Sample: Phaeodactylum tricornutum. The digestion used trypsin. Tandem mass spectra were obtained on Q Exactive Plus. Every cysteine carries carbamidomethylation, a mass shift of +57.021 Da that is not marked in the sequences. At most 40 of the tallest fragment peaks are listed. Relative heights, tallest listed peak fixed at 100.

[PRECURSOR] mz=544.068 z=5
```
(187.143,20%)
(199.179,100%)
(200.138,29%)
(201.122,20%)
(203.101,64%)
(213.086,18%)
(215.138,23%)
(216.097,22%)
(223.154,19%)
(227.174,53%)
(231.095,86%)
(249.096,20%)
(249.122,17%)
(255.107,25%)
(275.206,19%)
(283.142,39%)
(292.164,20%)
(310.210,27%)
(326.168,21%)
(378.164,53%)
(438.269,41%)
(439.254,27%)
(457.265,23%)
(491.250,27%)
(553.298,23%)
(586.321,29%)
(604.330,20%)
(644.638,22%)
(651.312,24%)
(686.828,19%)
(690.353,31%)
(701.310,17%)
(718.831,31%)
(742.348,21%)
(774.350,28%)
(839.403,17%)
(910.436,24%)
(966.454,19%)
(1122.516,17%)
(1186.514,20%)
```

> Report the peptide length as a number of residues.
Residues: 22.

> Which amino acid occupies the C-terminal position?
Lysine, symbol K.

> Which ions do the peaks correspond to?
187.143 (internal LT-CO), 199.179 (a2), 203.101 (internal TE-CO), 213.086 (internal TE-H2O), 215.138 (internal LT), 216.097 (internal TN), 227.174 (b2), 231.095 (internal TE), 275.206 (y2), 292.164 (internal YK), 310.210 (b3-H2O), 378.164 (internal TEF), 438.269 (y3), 439.254 (b4-H2O), 457.265 (b4), 491.250 (internal LTEF), 553.298 (y4), 586.321 (b5-H2O), 604.330 (b5), 686.828 (y11-CH4SO^2), 690.353 (y5), 718.831 (y11^2), 774.350 (y12-NH3^2), 839.403 (y13^2), 910.436 (y7), 966.454 (y16-H2O^2), 1122.516 (y9-CH4SO), 1186.514 (y9)

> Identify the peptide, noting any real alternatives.
1. LLTEFYGTNIQHIEM[+15.9949]GYHDYKK (confidence 99%)

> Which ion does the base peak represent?
The m/z 199.179 peak is a2, meaning the first 2 residues (LL), charge 1+, minus CO.